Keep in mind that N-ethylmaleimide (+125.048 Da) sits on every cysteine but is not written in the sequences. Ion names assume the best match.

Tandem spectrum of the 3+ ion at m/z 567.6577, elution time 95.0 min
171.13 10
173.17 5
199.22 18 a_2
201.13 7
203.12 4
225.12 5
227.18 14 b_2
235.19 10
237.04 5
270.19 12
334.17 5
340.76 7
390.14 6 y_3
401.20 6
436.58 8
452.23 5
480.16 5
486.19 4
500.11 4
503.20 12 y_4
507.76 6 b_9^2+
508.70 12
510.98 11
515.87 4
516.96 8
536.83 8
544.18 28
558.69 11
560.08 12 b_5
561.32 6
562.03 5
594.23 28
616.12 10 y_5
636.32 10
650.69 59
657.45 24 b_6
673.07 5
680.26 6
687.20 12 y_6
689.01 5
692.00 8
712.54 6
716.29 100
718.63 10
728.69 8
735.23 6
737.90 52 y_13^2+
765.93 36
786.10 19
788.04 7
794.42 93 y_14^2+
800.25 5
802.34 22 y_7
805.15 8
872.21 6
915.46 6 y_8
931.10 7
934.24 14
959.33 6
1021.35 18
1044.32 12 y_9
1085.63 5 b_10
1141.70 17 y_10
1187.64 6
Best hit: ILPHVPEIDALINEK (confidence 0.99)
Formula: C78H129N19O23
Precursor error: +0.2 ppm
Explained intensity: 36%
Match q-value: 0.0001
Order not fixed by the main ion series: P3-V5, N13-K15

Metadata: Enzymatic digestion was performed using trypsin. Instrument: Orbitrap Fusion Lumos; fragmentation: HCD. The fragment scans are low resolution (about ±0.5 m/z).